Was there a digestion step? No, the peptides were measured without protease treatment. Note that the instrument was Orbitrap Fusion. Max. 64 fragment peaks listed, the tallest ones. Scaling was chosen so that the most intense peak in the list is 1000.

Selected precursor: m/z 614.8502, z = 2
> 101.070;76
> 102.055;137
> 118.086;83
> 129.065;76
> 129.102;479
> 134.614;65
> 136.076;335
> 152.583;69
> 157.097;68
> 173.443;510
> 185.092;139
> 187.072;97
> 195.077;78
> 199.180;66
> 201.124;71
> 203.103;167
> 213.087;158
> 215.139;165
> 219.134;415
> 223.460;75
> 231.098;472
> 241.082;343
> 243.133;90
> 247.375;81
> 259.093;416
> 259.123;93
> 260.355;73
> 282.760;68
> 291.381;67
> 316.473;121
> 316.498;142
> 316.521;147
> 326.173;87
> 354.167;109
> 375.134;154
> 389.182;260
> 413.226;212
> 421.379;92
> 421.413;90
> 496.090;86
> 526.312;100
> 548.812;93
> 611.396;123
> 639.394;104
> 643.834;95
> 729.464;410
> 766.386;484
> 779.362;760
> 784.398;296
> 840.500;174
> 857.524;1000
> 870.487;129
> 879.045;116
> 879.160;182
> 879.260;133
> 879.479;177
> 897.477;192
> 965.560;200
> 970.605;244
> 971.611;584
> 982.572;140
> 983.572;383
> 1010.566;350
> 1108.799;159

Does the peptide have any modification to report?
Negative.

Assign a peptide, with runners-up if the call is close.
* EEIQQRLLTV	confident, 99%

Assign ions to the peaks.
118.086 (y(1)); 219.134 (y(2)); 729.464 (y(6)); 857.524 (y(7)); 970.605 (y(8)); 259.093 (b(2)); 784.398 (b(6)); 897.477 (b(7)); 1010.566 (b(8)); 201.124 (y(2)-H2O); 840.500 (y(7)-NH3); 241.082 (b(2)-H2O); 354.167 (b(3)-H2O); 766.386 (b(6)-H2O); 879.479 (b(7)-H2O); 102.055 (a(1)); 231.098 (a(2)); 982.572 (a(8)); 215.139 (internal-LT); 243.133 (internal-EI); 413.226 (internal-QQR); 526.312 (internal-IQQR); 101.070 (imm(Q))

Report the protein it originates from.
Brefeldin A-inhibited guanine nucleotide-exchange protein 2 (ARFGEF2, Q9Y6D5), residues 1680 to 1689.